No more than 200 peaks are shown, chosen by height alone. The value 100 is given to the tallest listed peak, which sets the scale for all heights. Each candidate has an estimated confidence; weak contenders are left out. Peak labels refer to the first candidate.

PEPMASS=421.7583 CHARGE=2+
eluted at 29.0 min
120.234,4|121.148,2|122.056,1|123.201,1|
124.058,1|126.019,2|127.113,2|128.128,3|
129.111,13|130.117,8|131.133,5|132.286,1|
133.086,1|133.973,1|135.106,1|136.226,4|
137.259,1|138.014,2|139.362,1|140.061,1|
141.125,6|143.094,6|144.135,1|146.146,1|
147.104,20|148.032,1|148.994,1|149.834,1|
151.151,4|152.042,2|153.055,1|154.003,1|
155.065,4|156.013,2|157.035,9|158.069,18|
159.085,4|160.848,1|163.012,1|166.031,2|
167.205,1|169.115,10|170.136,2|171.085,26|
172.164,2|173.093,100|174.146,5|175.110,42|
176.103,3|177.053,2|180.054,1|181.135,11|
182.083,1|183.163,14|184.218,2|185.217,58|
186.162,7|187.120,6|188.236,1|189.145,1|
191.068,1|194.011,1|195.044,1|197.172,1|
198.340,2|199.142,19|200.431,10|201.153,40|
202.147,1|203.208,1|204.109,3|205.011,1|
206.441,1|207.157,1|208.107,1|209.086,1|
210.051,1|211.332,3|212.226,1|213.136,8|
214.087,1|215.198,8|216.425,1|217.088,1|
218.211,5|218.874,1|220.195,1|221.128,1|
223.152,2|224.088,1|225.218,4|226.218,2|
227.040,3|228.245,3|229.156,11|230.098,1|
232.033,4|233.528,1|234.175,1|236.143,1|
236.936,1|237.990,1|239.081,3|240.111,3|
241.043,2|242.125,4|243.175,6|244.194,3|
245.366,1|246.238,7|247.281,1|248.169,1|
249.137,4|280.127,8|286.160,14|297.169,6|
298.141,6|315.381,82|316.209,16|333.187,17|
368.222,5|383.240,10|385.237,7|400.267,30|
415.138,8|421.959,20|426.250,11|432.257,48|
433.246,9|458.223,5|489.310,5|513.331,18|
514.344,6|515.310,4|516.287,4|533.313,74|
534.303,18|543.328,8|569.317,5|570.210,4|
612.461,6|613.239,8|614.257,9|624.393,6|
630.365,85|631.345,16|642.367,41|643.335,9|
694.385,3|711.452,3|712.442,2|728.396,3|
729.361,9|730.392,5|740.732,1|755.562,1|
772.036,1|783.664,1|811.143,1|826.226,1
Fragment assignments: y3 +SAR (333.19), y4 +V (432.26), y5 +T (533.31), y6 +P (630.37), y5-H2O (515.31), y5-NH3 (516.29), imm R (129.11)
Sequences that fit: {"VIPTVSAR": 0.99}
Mods: none
Formula: C37H67N11O11
Theoretical neutral mass: 841.5022 Da
Bonds covered: 4 of 7
Precursor neutral mass: 841.502 Da
Order not shown by the fragments: V1-I2, S6-R8

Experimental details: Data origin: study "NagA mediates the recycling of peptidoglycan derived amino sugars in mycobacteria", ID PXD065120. Taxonomy: Mycolicibacterium smegmatis. Sample conditions: material: whole cells; medium: Middlebrook 7H9; time: mid-exponential phase (OD600 0.8); genotype: nagA deletion mutant. The proteins underwent trypsin digestion. For these measurements the instrument was Orbitrap Fusion.